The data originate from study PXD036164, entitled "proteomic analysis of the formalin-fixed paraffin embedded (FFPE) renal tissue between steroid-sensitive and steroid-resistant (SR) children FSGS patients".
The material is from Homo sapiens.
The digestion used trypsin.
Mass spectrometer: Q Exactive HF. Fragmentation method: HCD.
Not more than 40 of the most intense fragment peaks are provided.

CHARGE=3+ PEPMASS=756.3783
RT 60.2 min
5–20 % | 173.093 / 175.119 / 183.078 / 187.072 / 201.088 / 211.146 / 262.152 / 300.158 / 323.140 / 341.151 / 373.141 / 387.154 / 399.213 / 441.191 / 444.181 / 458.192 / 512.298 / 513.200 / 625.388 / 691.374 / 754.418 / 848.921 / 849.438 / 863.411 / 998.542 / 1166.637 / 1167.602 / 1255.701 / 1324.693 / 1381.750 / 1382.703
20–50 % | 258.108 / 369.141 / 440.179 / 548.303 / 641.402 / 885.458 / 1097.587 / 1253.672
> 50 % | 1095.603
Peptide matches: {"EAADAIDAEGASAPLMELLHSR": "99%"}
Modifications: none; Molecular formula: C95H155N27O35S; Matched intensity: 76%; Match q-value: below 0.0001; Protein match: Junction plakoglobin (JUP, P14923); Position in protein: 616-637; Precursor neutral mass: 2266.113 Da; Order not shown by the fragments: E1-A2, A3-D4, D7-E9
Fragment matches: 173.093 a2+, 175.119 y1+, 183.078 b2-H2O+, 187.072 int AD, 201.088 b2+, 211.146 int PL, 258.108 int AAD, 262.152 y2+, 300.158 int DAI, 369.141 b4-H2O+, 387.154 b4+, 399.213 y3+, 440.179 b5-H2O+, 458.192 b5+, 512.298 y4+, 548.303 y9++, 625.388 y5+, 691.374 y13++, 754.418 y6+, 848.921 y16++, 885.458 y7+, 998.542 y8+, 1095.603 y9+, 1166.637 y10+, 1253.672 y11+, 1324.693 y12+, 1381.750 y13+